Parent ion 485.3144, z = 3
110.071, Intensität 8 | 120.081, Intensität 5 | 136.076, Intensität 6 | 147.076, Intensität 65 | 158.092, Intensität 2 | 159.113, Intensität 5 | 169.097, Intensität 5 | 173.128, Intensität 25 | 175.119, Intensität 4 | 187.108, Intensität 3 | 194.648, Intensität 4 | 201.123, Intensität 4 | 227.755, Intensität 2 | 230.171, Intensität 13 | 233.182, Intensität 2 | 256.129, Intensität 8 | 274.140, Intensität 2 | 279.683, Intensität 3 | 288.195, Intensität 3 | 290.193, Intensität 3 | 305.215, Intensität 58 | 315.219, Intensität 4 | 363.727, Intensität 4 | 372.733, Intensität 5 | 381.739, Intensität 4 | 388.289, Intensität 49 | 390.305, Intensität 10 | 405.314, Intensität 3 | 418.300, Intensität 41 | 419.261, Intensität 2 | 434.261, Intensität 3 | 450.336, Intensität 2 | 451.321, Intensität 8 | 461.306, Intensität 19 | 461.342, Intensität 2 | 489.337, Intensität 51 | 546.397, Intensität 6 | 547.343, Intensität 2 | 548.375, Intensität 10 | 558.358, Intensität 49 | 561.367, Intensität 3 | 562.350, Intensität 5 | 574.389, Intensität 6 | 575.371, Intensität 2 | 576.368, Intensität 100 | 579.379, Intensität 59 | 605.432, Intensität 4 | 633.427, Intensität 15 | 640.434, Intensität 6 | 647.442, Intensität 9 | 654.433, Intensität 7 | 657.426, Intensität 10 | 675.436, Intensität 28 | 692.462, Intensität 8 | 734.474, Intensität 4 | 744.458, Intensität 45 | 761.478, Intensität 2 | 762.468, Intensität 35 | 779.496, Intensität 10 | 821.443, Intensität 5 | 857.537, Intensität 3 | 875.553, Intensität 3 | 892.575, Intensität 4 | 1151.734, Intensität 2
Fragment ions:
mz,ion
147.076,y1
579.379,y2
290.193,y2(2+)
692.462,y3
779.496,y4
418.300,b1
489.337,b2
576.368,b3
675.436,b4
762.468,b5
875.553,b6
654.433,b7(2+)
561.367,y2-18
562.350,y2-17
761.478,y4-18
381.739,y4-17(2+)
558.358,b3-18
657.426,b4-18
744.458,b5-18
857.537,b6-18
390.305,a1
461.342,a2
548.375,a3
647.442,a4
734.474,a5
159.113,internal SV-28
169.097,internal SV-18
173.128,internal SL-28
187.108,internal SV
201.123,internal SL
256.129,internal SVS-18
274.140,internal SVS
546.397,internal LK[+304.2071]
633.427,internal SLK[+304.2071]
305.215,cleaved tag
Matches:
1) [+304.2071]-LASVSLK[+304.2071]Q (very high)
PTMs: a TMTpro tag on the N-terminus and a TMTpro tag on K7 | Calculated monoisotopic mass: 1452.9161 Da | Error: +3.6 ppm | Matched intensity: 79% | Source protein: Glutamyl-tRNA(Gln) amidotransferase subunit A, mitochondrial (QRSL1, Q9H0R6) | Position in protein: 521-528 | Organism: Homo sapiens | Stretches of unproven order: none

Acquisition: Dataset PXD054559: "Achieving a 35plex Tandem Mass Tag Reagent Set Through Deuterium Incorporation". This sample is of Homo sapiens origin. Sample conditions: material: cells. The digest was prepared with trypsin. The fragmentation method was HCD.